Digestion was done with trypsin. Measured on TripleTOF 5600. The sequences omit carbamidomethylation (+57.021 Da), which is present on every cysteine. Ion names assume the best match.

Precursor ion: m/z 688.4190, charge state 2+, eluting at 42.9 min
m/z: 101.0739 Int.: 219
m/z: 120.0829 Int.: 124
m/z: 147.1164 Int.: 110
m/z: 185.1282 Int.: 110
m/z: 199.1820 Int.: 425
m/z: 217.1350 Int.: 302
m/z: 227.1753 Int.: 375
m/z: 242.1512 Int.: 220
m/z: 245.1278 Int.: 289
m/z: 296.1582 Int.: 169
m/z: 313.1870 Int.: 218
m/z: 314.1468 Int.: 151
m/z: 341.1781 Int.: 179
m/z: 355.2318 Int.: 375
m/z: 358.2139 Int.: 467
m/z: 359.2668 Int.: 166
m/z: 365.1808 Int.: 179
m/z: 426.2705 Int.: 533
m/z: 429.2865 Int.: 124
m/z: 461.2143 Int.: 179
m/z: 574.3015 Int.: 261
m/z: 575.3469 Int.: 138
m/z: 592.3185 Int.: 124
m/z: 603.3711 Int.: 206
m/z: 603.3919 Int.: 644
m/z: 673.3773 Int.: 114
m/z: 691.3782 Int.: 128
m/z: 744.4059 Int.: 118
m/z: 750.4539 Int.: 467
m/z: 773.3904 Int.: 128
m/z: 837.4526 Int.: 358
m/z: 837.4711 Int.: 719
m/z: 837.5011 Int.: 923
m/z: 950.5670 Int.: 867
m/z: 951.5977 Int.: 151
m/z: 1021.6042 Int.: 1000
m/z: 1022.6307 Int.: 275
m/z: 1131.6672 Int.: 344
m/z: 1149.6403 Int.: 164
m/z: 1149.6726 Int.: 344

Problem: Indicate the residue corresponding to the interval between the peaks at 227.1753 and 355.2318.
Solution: Taking the difference yields 128.0565, in agreement with glutamine (Q), residue mass 128.0586.

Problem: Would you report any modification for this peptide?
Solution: No modifications to list.

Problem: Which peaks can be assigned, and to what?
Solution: y3+ +LVK 359.2668, y5+ +PF 603.3919, y6+ +F 750.4539, y7+ +S 837.5011, y8+ +I 950.5670, y9+ +A 1021.6042, y10+ +Q 1149.6726, y10++ 575.3469, b2+ +IL 227.1753, b3+ +Q 355.2318, b4+ +A 426.2705, y10-H2O+ 1131.6672, a2+ 199.1820, int AI 185.1282, int FP-CO 217.1350, int LQ 242.1512, int FP 245.1278, int LQA 313.1870, int PFL 358.2139, imm F 120.0829

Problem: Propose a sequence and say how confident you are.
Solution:
* ILQAISFPFLVK (prob. 0.99)